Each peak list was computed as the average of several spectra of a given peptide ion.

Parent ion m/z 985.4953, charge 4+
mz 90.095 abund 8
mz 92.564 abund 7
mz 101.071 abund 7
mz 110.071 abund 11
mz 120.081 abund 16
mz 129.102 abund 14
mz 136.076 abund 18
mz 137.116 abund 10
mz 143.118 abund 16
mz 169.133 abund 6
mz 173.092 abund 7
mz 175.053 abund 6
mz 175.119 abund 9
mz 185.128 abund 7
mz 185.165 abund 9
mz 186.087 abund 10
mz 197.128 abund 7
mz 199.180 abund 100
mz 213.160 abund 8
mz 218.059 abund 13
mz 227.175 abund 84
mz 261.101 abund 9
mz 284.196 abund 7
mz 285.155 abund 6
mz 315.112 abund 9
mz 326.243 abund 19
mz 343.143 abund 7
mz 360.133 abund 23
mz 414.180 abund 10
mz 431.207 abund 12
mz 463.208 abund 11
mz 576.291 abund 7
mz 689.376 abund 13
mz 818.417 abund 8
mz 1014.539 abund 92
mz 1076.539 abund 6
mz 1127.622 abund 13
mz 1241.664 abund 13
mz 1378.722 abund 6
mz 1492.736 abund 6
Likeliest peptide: IIVACGGAVATSTMAAEEIKELC[Carbamidomethyl]QNHNIPVELIQC[Carbamidomethyl]R, probability 90%
Modified residues: carbamidomethylation on C23 and carbamidomethylation on C35; Formula: C166H280N48O54S4; Matched intensity: 73%; Backbone bonds with an ion: 11 of 35; From protein: PTS system galactitol-specific EIIB component (gatB, P37188); Position in protein: 5-40; Organism: Escherichia coli; Stretches of unproven order: A4-N25, P29-V30, Q34-C35
Annotation: y1 +R 175.119 | y3 +QC[Carbamidomethyl] 463.208 | y4 +I 576.291 | y5 +L 689.376 | y6 +E 818.417 | y8 +PV 1014.539 | y9 +I 1127.622 | y10 +N 1241.664 | y11 +H 1378.722 | b2 +II 227.175 | b3 +V 326.243 | a2 199.180 | PV-28 internal 169.133 | AT internal 173.092 | AC internal 175.053 | IV-28 internal 185.165 | GGA internal 186.087 | PV internal 197.128 | IV internal 213.160 | CGG internal 218.059 | IVA internal 284.196 | GGAV internal 285.155 | imm Q 101.071 | imm H 110.071

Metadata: The material is from Escherichia coli. The technique used to fragment the peptides was HCD.